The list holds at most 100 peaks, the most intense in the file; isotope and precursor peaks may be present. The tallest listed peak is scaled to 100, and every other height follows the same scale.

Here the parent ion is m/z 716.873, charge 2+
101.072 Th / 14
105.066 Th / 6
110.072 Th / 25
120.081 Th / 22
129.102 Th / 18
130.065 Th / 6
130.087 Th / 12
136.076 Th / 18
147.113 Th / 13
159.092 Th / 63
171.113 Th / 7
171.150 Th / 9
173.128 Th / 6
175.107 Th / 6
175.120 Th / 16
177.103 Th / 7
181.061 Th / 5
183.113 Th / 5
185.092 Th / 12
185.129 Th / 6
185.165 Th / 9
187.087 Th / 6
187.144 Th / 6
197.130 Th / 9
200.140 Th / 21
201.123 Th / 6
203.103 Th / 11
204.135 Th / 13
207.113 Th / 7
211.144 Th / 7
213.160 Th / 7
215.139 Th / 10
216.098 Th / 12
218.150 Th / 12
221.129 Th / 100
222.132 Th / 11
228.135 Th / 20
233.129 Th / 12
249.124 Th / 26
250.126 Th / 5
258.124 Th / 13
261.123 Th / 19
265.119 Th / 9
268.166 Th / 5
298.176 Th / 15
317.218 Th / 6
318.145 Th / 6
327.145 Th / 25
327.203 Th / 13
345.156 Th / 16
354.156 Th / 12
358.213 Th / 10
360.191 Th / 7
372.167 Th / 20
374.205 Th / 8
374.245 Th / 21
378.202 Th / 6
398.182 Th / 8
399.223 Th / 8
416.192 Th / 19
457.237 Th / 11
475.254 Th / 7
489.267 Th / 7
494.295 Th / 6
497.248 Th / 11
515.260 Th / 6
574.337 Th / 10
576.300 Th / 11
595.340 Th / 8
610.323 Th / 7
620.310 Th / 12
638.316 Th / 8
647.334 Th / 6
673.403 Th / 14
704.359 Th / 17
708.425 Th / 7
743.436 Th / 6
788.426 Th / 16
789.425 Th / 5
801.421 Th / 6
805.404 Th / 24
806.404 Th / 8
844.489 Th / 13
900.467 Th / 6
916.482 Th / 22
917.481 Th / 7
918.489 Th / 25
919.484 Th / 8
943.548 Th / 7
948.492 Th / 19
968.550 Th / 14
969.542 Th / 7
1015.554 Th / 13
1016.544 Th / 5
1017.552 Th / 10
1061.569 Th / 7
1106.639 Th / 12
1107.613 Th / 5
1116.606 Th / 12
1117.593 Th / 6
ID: GTWAVITGASDGLGK
Certainty: 0.99
PTMs: none | Elemental formula: C63H101N17O21 | Theoretical neutral mass: 1431.7358 Da | Cleavages seen: 12 of 14 | Protein: Very-long-chain 3-oxoacyl-CoA reductase (NCU11297, Q7RYE5) | Species: Neurospora crassa
Fragment ions:
147.113	y1 +K
204.135	y2 +G
317.218	y3 +L
374.245	y4 +G
489.267	y5 +D
576.300	y6 +S
647.334	y7 +A
704.359	y8 +G
805.404	y9 +T
918.489	y10 +I
1017.552	y11 +V
345.156	b3 +GTW
416.192	b4 +A
515.260	b5 +V
129.102	y1-H2O
130.087	y1-NH3
327.145	b3-H2O
398.182	b4-H2O
497.248	b5-H2O
216.098	int GAS
228.135	int GLG
159.092	imm. W
806.404	y9 iso1

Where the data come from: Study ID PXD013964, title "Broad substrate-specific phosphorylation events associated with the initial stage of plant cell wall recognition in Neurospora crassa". Organism of origin: Neurospora crassa. Sample details: strain: FGSC 2489; genotype: wild type; medium: Vogel's salts, pre-grown on 2% sucrose; treatment: D-galacturonic acid + L-rhamnose; dose: 1 mM each; time: 2 minute. Peptides were generated by digestion with trypsin. Instrument: Q Exactive.